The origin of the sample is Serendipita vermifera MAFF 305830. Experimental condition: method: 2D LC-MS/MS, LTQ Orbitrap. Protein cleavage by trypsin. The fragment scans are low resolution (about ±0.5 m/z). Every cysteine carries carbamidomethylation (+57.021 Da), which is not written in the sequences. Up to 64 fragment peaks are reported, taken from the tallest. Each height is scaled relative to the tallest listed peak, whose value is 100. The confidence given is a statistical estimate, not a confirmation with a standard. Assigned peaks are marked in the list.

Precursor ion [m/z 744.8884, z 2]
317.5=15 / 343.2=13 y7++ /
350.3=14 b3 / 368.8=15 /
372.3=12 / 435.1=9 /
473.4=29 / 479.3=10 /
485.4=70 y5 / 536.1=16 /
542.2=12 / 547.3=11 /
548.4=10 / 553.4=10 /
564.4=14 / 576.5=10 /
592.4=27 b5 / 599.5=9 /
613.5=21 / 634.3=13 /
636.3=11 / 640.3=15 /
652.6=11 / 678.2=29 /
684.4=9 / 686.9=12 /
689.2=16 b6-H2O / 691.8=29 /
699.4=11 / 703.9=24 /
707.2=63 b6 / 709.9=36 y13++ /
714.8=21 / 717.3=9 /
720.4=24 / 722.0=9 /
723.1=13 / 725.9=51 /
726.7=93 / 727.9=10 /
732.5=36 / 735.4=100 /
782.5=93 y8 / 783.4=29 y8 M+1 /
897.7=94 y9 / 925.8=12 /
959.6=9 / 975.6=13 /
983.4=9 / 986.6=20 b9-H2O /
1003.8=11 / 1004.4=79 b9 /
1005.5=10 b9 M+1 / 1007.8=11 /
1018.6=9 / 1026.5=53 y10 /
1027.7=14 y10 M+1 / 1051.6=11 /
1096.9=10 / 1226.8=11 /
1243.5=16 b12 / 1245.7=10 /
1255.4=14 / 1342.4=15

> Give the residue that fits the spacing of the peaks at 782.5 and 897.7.
Spacing 115.2 -> aspartate (D), residue mass 115.0.

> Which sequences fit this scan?
AYDIEDPSLPAAVK (firm, 99%)

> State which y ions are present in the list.
y5, y7, y8, y9, y10 and y13.